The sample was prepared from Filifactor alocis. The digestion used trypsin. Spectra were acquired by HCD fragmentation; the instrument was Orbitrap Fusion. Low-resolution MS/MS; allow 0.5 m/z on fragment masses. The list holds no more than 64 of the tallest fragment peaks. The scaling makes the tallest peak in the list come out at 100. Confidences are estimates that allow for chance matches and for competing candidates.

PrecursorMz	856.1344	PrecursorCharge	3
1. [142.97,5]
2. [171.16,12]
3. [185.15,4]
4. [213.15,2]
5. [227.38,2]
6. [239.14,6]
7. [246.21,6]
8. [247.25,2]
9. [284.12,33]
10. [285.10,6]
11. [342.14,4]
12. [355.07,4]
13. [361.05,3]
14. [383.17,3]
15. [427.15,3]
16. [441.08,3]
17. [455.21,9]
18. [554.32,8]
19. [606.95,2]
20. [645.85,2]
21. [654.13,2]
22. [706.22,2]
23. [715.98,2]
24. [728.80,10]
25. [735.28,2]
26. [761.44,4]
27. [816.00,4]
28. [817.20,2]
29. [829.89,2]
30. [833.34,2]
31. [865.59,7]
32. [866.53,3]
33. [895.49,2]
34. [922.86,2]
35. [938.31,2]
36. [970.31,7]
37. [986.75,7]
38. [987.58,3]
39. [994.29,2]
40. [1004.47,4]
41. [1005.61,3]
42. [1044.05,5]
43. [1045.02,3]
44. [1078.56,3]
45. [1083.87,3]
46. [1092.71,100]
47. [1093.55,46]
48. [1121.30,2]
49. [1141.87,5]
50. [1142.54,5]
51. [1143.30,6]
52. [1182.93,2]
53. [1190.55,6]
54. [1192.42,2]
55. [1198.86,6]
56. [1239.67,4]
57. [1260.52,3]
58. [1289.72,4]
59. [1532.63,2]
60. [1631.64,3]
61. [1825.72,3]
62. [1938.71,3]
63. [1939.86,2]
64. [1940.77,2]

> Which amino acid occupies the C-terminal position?
Residue: lysine (K).

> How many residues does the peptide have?
23 residues long.

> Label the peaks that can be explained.
b2 at 171.16, y2 at 246.21, b3 at 284.12, b4 at 383.17, y19^3 at 728.80, y6 at 735.28, y14^2 at 816.00, y15^2 at 865.59, y17^2 at 986.75, y8 at 1004.47, y8 13C at 1005.61, y18^2 at 1044.05, y19^2 at 1092.71, y10 at 1190.55, y21^2 at 1198.86, y11 at 1289.72

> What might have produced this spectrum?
{"GLLVPDELVVELVADRLMQDDVK": "99%"}

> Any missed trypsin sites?
1 altogether: after R16.

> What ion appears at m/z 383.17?
m/z 383.17, ion b4, the first 4 residues (GLLV), charge 1+.

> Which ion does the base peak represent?
m/z 1092.71: y19^2, the last 19 residues (PDELVVELVADRLMQDDVK), charge 2+.